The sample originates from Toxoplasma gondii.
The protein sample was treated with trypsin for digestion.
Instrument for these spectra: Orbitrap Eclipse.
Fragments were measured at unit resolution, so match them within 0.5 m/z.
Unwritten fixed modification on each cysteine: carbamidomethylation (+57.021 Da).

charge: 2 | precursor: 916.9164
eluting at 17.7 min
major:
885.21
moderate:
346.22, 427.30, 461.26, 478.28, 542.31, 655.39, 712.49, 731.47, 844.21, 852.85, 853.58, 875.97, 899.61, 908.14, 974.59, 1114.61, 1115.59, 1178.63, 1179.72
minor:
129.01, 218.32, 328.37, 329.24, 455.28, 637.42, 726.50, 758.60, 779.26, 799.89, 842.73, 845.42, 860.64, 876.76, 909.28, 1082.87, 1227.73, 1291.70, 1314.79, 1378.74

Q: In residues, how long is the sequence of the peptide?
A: 19 residues long.

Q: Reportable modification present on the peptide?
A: Affirmative: oxidation on M3 and oxidation on M8.

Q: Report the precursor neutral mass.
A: The value is 1831.818 Da, the product of (m/z − 1.00728) and 2.

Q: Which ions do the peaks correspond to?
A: [(218.32, "y2+"), (346.22, "y3+"), (461.26, "y4+"), (731.47, "y8+"), (974.59, "y11+"), (1178.63, "y13+"), (1291.70, "y14+"), (1378.74, "y15+"), (758.60, "y16++"), (455.28, "b4+"), (542.31, "b5+"), (655.39, "b6+"), (712.49, "b7+"), (328.37, "y3-H2O+"), (329.24, "y3-NH3+"), (637.42, "b6-H2O+"), (427.30, "a4+"), (860.64, "y18++ or y9+"), (908.14, "precursor-H2O++"), (1179.72, "y13+ iso1")]

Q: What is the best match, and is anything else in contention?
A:
1. LGM[+15.9949]HSLGM[+15.9949]GGEGGGVDQAK | 99%